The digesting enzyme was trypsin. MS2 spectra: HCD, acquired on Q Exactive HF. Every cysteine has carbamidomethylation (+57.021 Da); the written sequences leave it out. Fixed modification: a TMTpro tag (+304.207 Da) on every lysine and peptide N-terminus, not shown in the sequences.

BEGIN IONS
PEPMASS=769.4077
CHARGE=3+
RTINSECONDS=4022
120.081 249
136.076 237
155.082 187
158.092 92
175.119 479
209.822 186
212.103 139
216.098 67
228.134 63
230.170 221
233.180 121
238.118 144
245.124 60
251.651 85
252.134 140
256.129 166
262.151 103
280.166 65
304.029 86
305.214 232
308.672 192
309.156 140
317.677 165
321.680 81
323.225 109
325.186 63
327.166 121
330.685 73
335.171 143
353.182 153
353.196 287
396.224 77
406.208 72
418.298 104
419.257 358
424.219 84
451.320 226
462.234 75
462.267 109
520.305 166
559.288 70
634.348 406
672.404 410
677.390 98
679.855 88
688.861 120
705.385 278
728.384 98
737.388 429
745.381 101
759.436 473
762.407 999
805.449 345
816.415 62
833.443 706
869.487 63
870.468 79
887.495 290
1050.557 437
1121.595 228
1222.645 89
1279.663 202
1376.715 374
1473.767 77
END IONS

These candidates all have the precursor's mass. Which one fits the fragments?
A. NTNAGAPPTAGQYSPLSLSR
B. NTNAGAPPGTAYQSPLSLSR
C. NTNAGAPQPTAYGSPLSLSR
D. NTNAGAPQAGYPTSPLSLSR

B, NTNAGAPPGTAYQSPLSLSR.

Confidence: 99%
Fragment annotation:
175.119 → y1
262.151 → y2
462.267 → y4
672.404 → y6
759.436 → y7
887.495 → y8
1050.557 → y9
1121.595 → y10
1222.645 → y11
1279.663 → y12
1376.715 → y13
688.861 → y13^2
1473.767 → y14
737.388 → y14^2
419.257 → b1
520.305 → b2
634.348 → b3
705.385 → b4
762.407 → b5
833.443 → b6
158.092 → y1-17
245.124 → y2-17
869.487 → y8-18
870.468 → y8-17
679.855 → y13-18^2
728.384 → y14-18^2
745.381 → b5-17
816.415 → b6-17
677.390 → a4
805.449 → a6
155.082 → internal PG
216.098 → internal TN
238.118 → internal PGT-18
252.134 → internal PPG
256.129 → internal PGT
327.166 → internal PGTA
353.182 → internal PPGT
424.219 → internal PPGTA
136.076 → Imm-Y
305.214 → cleaved tag